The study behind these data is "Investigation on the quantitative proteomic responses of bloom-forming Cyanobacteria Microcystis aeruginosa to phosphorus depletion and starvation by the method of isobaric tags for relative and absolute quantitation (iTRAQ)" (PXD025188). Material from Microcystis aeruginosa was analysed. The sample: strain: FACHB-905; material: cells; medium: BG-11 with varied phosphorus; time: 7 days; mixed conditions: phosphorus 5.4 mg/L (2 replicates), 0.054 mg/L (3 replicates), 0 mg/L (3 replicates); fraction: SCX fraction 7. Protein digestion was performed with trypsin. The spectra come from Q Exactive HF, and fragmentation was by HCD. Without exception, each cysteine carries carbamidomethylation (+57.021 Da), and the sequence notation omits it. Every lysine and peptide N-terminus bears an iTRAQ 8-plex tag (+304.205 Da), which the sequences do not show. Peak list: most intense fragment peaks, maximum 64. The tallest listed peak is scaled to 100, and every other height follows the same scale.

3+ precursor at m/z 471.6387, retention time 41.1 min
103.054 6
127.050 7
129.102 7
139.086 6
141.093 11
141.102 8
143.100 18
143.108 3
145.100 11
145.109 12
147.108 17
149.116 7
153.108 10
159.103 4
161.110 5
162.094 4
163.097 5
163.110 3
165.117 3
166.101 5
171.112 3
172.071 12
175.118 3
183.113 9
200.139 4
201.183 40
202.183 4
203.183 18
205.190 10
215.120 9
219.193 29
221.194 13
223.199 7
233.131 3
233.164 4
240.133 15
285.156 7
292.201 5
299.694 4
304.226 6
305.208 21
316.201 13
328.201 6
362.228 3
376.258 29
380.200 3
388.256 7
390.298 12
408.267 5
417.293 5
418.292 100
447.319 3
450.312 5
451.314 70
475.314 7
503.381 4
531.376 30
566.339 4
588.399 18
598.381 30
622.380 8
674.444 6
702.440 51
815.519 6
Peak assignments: IG internal 171.11; GN internal 172.07; y2++ 299.69; cleaved tag 305.21; a1 390.30; b1 418.29; y1 451.31; a2 503.38; b2 531.38; b3 588.40; y2 598.38; a4 674.44; b4 702.44; b5 815.52
Best candidate: LIGNLFK
Estimated confidence: secure, 98%
Lower-ranked matches: none in contention
Modifications: only the fixed ones
Chemical formula: C53[13C]14H113N15[15N]2O15
Theoretical neutral mass: 1411.9012 Da
Intensity explained: 46%
Cleavages seen: 6 of 6